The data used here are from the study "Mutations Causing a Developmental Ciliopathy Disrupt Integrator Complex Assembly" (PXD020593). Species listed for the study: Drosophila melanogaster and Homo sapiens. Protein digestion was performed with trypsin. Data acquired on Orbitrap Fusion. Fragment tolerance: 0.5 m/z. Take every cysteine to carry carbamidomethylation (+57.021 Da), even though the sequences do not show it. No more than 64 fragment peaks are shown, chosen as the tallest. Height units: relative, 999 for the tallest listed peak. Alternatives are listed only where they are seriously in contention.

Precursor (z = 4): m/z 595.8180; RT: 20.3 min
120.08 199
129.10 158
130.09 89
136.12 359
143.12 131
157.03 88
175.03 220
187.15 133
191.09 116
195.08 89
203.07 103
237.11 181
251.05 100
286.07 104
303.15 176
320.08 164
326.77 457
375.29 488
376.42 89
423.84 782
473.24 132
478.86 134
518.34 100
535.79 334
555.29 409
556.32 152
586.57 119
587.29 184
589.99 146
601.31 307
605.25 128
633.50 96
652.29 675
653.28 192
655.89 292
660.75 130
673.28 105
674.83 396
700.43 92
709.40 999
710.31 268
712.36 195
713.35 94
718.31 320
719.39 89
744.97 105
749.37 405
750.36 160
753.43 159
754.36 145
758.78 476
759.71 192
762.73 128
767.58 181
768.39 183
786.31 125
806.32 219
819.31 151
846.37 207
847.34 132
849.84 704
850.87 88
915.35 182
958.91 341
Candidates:
* YRPPPAHHNMFSVPPPPILGR, firm
Modifications: none
Monoisotopic mass: 2379.2423 Da
Error: +0.3 ppm
Explained intensity: 63%
Bond coverage: 13 of 20
Organism: Drosophila melanogaster
Observed mass: 2379.243 Da
Ion assignments: 120.08 (immonium F) | 136.12 (immonium Y) | 157.03 (y1-H2O) | 175.03 (y1) | 320.08 (b2) | 326.77 (y6++) | 375.29 (y7++) | 423.84 (y8++) | 478.86 (b8++) | 535.79 (b9++) | 555.29 (y5) | 556.32 (y5 iso1) | 601.31 (b10++) | 652.29 (y6) | 653.28 (y6 iso1) | 655.89 (y12++) | 674.83 (b11++) | 709.40 (b12-H2O++) | 718.31 (b12++) | 749.37 (y7) | 750.36 (y7 iso1) | 758.78 (b13-H2O++) | 819.31 (b7) | 846.37 (y8) | 847.34 (y8 iso1) | 849.84 (y15++)